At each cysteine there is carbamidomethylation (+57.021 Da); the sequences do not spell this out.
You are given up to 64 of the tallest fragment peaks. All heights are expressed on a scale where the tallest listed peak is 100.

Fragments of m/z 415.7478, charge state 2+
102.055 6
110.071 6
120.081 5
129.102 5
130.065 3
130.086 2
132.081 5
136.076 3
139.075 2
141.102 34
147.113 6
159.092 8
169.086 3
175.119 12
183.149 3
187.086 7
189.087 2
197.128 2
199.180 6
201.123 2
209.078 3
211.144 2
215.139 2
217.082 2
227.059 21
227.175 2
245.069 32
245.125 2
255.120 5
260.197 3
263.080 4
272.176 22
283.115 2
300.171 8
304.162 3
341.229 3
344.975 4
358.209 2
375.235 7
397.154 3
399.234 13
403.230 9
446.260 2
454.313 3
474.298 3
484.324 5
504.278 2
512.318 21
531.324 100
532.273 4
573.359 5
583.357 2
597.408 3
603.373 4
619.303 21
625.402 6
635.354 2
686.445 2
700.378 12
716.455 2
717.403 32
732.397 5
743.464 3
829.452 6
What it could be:
1. LWGVLSR (95%)
Mods: none | Formula: C39H63N11O9 | Monoisotopic mass: 829.4810 Da | Precursor mass error: +0.0 ppm | Share of listed intensity explained: 40% | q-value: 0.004 | Observed mass: 829.481 Da | Residues the ladder does not order: L5-S6
Labelled peaks:
531.324: y5
717.403: y6
272.176: a2
175.119: y1
700.378: y6-NH3
300.171: b2
159.092: W immonium
375.235: y3
474.298: y4
358.209: y3-NH3
245.125: y2-NH3

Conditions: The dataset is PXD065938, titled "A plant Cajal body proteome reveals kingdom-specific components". Sample origin: Nicotiana benthamiana. Recorded for this sample: material: leaf nuclear fractions and isolated Cajal bodies; extract: fluorescence-activated sorted nuclei and particles, crosslink reversed; method: label-free, Orbitrap Exploris 480, top20 HCD; pooled peak list. Proteolytic enzyme: trypsin. Note that fragments of known charge are reported as if singly charged.